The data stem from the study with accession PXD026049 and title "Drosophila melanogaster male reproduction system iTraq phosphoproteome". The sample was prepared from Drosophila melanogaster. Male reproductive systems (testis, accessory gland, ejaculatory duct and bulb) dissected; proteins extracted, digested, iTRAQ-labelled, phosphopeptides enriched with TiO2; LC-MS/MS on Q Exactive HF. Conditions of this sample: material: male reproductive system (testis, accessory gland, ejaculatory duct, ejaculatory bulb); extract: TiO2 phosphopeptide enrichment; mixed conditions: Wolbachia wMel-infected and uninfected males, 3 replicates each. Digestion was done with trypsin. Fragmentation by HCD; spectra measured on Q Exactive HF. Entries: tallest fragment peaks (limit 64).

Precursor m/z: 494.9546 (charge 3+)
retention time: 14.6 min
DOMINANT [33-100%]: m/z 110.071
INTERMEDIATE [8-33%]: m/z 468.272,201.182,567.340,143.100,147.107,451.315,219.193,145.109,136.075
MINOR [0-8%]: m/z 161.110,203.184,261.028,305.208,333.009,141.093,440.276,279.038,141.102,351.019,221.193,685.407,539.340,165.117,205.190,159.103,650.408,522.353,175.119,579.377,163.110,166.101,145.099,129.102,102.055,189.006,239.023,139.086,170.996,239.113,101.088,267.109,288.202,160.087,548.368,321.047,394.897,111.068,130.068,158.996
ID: [+304.2054]-YVHEAGAK[+304.2054]
Reliability: 99%
Chemical formula: C53[13C]14H107N17[15N]2O18 | Error: -2.2 ppm | Bond coverage: 6 of 7 | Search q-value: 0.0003 | Taxon: Drosophila melanogaster | Precursor neutral mass: 1481.842 Da
Assigned peaks: imm. E at 102.055, imm. H at 110.071, imm. Y at 136.075, internal HE-CO at 239.113, internal HE at 267.109, cleaved tag at 305.208, a(1) at 440.276, y(1) at 451.315, b(1) at 468.272, y(2) at 522.353, a(2) at 539.340, b(2) at 567.340, y(3) at 579.377, y(4) at 650.408